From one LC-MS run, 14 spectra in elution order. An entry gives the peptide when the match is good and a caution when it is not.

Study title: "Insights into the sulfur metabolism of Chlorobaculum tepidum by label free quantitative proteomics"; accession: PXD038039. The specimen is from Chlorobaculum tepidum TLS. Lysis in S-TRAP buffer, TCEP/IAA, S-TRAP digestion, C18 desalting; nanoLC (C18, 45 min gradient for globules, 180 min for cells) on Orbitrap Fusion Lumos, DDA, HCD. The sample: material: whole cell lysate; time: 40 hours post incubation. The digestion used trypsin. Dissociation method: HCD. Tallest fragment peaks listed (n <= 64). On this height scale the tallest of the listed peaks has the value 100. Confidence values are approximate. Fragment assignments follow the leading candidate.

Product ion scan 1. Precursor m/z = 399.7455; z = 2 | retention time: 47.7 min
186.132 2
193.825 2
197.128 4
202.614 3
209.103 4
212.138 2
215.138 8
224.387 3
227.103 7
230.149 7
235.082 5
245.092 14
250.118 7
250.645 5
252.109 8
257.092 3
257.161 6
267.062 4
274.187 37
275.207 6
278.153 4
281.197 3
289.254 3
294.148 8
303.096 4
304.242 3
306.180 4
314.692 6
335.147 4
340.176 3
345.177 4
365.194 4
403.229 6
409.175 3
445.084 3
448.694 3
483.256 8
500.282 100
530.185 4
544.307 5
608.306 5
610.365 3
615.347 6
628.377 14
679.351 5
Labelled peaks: -
Top hit: unassigned

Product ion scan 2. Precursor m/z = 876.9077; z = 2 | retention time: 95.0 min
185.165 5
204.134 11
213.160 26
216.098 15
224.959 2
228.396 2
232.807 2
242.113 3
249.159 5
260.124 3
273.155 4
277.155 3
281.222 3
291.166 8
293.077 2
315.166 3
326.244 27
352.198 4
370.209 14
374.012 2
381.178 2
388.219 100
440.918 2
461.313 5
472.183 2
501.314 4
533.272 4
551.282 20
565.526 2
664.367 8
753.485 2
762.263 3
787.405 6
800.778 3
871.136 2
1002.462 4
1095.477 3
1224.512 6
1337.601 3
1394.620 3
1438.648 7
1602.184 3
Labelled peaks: -
Top hit: no confident match

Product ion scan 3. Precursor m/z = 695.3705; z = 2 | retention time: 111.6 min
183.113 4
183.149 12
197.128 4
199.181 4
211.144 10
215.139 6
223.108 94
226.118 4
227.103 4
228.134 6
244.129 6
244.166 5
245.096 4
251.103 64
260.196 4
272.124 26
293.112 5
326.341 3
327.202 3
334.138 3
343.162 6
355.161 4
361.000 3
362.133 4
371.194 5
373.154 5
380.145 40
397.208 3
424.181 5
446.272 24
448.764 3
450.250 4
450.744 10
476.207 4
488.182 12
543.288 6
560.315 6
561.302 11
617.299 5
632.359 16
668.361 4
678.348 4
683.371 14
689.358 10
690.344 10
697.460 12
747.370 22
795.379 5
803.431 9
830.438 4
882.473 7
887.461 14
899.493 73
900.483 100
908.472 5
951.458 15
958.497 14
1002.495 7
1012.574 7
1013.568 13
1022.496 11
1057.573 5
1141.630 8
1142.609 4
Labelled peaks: -
Top hit: not identified
Part of the spectrum fits: SYELPIENGTIR, charge 2, m/z 696.36; its peaks: b2+ 251.103, b3+ 380.145, y4+ 446.272, y5+ 560.315, y6+ 689.358, y8+ 899.493, y9+ 1012.574

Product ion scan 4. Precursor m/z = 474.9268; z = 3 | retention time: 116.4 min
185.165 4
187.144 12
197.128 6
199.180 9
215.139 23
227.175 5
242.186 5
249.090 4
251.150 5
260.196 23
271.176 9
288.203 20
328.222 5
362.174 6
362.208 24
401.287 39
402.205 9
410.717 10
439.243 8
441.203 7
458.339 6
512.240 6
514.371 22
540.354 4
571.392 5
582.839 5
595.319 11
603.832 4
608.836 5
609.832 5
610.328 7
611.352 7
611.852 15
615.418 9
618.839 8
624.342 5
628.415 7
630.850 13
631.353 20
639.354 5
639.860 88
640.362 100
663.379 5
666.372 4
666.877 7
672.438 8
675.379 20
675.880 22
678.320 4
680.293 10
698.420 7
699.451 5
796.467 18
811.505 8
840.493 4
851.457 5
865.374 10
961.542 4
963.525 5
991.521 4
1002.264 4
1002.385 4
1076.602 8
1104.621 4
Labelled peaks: -
Top hit: no confident match

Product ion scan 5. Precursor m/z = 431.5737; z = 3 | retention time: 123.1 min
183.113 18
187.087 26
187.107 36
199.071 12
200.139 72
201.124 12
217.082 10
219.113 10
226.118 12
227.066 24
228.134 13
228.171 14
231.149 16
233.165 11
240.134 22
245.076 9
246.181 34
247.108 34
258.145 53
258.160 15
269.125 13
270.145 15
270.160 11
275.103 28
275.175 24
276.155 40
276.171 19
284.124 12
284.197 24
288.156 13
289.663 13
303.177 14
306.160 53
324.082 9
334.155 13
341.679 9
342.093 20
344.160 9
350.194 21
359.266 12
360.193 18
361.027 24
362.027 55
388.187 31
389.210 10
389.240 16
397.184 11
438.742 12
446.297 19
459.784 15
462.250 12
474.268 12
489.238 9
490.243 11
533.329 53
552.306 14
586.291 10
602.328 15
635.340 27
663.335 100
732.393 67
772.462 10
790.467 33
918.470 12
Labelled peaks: -
Top hit: none found

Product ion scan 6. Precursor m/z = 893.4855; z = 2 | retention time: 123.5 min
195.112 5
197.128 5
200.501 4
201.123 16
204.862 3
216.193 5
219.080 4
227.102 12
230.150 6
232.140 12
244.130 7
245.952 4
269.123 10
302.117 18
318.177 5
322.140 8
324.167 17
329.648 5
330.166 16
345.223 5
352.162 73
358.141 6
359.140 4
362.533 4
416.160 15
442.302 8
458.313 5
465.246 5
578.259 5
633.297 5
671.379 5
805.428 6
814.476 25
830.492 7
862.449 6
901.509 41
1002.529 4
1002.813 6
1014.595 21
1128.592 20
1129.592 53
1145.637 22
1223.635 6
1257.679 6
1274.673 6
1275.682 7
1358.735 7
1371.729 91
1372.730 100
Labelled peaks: -
Top hit: no reliable match
Part of the spectrum fits: GGPGM(ox)PEMLSPTSAIIGR, charge 2, m/z 893.94; its peaks: y2+ 232.140, b4+ 269.123, y3+ 345.223, b5+ 416.160, y8+ 814.476, y9+ 901.509, y10+ 1014.595, y11+ 1145.637, y12+ 1274.673, y13+ 1371.729

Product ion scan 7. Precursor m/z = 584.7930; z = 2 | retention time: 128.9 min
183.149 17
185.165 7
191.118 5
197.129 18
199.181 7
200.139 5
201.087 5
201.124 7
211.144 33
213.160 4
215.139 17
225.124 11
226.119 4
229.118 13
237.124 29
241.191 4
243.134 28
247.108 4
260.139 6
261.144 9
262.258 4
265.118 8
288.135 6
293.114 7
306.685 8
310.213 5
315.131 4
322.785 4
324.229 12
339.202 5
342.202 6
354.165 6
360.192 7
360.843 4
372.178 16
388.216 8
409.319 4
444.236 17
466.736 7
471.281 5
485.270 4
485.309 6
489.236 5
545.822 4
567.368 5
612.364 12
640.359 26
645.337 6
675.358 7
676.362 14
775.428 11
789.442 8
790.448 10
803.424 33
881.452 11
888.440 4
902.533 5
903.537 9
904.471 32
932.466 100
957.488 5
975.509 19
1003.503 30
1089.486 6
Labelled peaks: -
Top hit: not identified

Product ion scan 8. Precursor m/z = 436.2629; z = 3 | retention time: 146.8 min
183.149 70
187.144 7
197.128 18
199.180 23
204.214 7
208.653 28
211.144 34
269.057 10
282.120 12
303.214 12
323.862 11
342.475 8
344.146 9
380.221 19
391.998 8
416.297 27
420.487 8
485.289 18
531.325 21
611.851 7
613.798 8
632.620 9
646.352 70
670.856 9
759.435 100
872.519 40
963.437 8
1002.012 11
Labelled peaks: -
Top hit: no peptide assigned

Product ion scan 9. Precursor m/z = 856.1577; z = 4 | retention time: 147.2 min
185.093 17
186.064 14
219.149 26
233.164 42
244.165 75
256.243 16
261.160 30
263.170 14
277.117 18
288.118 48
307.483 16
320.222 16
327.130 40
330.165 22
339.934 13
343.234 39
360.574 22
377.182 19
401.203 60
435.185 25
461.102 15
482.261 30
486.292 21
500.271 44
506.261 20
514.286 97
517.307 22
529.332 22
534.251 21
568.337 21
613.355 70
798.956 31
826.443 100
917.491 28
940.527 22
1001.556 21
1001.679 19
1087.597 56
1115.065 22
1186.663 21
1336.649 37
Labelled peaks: -
Top hit: none found

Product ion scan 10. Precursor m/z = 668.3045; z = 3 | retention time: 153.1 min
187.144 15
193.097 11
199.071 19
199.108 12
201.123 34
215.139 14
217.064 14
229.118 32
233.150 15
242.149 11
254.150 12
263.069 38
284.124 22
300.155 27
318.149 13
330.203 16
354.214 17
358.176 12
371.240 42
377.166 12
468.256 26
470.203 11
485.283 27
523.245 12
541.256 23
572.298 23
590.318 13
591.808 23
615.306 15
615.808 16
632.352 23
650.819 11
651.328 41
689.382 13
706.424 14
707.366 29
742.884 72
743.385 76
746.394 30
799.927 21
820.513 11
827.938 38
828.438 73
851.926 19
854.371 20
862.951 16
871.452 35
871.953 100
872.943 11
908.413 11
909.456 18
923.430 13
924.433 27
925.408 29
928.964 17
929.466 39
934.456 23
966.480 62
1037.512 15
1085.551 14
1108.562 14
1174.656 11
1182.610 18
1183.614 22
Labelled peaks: -
Top hit: no peptide assigned

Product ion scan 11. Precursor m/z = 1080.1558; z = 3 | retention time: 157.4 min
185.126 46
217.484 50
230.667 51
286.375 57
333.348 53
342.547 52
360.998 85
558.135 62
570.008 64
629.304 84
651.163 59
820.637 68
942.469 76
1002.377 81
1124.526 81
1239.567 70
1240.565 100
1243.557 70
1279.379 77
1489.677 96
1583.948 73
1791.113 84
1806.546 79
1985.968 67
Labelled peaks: -
Top hit: no peptide assigned

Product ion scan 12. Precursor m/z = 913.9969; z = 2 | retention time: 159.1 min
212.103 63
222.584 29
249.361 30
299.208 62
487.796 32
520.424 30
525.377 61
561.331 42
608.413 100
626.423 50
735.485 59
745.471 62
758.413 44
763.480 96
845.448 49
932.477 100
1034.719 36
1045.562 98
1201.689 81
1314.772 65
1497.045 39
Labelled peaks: -
Top hit: not identified

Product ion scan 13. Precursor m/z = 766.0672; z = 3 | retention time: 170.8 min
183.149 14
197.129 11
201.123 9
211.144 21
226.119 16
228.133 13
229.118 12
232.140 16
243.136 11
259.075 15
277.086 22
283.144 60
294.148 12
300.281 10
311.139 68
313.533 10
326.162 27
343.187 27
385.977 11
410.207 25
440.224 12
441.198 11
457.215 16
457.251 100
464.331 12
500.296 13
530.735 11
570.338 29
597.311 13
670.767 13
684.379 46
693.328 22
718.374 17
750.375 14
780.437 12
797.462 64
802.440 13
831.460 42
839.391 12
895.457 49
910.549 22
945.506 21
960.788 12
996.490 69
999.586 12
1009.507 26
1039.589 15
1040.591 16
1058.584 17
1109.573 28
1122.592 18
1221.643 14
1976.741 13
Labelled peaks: -
Top hit: unknown
Part of the spectrum fits: WRPPVSGTDIM(ox)ELLNLPQGR, charge 3, m/z 765.74; its peaks: y2+ 232.140, b2+ 343.187, y4+ 457.251, y5+ 570.338, y6+ 684.379, y7+ 797.462, y8+ 910.549, b9+ 996.490, y9+ 1039.589, b10+ 1109.573

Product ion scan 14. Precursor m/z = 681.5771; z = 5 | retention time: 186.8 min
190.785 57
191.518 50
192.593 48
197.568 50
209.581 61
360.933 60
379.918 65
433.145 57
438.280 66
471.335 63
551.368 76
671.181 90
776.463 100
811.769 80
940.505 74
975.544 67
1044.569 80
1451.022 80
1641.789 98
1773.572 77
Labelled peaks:
776.463 y7+
438.280 b4+
551.368 b5+ +I
975.544 b17++
Top hit: RAPLIFQDLDRLNAIVNHPTM(ox)PVQIIFAGK
Conf.: tentative, 60%